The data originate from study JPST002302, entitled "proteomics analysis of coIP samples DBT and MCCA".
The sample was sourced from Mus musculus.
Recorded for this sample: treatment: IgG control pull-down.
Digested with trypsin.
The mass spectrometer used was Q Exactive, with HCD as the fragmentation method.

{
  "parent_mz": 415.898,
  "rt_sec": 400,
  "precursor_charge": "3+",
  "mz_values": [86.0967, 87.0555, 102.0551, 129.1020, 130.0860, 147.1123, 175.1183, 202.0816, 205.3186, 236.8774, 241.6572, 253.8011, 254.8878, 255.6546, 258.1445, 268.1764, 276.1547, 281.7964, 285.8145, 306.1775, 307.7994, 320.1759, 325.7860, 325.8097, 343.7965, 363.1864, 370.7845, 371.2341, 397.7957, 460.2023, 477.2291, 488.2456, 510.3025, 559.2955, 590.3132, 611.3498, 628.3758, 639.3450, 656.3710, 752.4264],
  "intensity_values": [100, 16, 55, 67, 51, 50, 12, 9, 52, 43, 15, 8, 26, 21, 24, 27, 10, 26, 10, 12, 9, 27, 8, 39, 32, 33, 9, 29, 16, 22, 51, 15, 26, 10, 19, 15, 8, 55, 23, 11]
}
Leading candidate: KRLEELNSEK - very high, 99%
Chemical formula: C52H92N16O19; Calculated mass: 1244.6725 Da; Share of listed intensity explained: 66%; Organism: Mus musculus; Neutral mass: 1244.672 Da
Interpreted peaks: 86.0967 -> immonium L/I | 87.0555 -> immonium N | 102.0551 -> immonium E | 129.1020 -> y1-H2O | 130.0860 -> y1-NH3 | 147.1123 -> y1 | 202.0816 -> internal-NS | 255.6546 -> b4-NH3++ | 258.1445 -> y2-H2O | 268.1764 -> b2-NH3 | 276.1547 -> y2 | 320.1759 -> b5-NH3++ | 363.1864 -> y3 | 460.2023 -> y4-NH3 | 477.2291 -> y4 | 510.3025 -> b4-NH3 | 559.2955 -> y9++ | 590.3132 -> y5 | 628.3758 -> a5 | 639.3450 -> b5-NH3 | 656.3710 -> b5 | 752.4264 -> b6-NH3